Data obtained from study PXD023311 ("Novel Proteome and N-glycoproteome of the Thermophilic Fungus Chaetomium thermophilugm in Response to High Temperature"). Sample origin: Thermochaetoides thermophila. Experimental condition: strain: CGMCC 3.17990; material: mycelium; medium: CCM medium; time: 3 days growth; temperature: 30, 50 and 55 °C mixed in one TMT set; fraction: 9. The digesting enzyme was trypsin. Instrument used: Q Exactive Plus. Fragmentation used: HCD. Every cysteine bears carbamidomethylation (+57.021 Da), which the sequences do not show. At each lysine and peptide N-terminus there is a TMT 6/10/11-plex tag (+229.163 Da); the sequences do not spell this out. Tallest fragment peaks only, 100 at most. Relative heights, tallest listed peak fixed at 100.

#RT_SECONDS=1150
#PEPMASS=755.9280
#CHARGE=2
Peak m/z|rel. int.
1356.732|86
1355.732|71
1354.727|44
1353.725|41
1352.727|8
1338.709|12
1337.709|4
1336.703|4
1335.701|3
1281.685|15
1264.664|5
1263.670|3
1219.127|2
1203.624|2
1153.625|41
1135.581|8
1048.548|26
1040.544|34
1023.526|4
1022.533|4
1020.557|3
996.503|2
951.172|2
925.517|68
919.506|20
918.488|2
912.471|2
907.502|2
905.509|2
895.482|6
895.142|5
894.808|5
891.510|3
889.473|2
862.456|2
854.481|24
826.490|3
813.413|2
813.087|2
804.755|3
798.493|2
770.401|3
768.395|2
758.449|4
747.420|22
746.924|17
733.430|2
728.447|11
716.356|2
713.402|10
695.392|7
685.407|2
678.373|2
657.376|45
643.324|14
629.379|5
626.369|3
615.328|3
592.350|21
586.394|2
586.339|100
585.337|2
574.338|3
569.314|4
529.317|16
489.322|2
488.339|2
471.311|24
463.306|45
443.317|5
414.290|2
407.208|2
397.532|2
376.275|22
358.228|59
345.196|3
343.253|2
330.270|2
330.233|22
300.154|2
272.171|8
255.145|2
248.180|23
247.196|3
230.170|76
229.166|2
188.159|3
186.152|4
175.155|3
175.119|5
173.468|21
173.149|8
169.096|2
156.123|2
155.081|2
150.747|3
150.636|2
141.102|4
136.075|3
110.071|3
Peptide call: QLDAVYESK
Confidence: 0.99
Elemental formula: C62[13C]8H113N13[15N]2O21
Monoisotopic mass: 1509.8445 Da
Protein: 60S ribosomal protein L4-like protein (CTHT_0061540, G0SFC3)
Location: 264-272
Species: Chaetomium thermophilum
Neutral mass: 1509.841 Da
Annotated peaks:
- 376.28: y1 +K
- 463.31: y2 +S
- 592.35: y3 +E
- 854.48: y5 +VY
- 925.52: y6 +A
- 1040.54: y7 +D
- 1153.63: y8 +L
- 358.23: b1 +Q
- 471.31: b2 +L
- 586.34: b3 +D
- 657.38: b4 +A
- 919.51: b6 +VY
- 1048.55: b7 +E
- 1135.58: b8 +S
- 574.34: y3-H2O
- 907.50: y6-H2O
- 1022.53: y7-H2O
- 1023.53: y7-NH3
- 569.31: b3-NH3
- 330.23: a1
- 443.32: a2
- 629.38: a4
- 891.51: a6
- 1020.56: a7
- 746.92: precursor-H2O++
- 747.42: precursor-NH3++
- 300.15: internal LDA
- 136.08: immonium Y
- 230.17: whole tag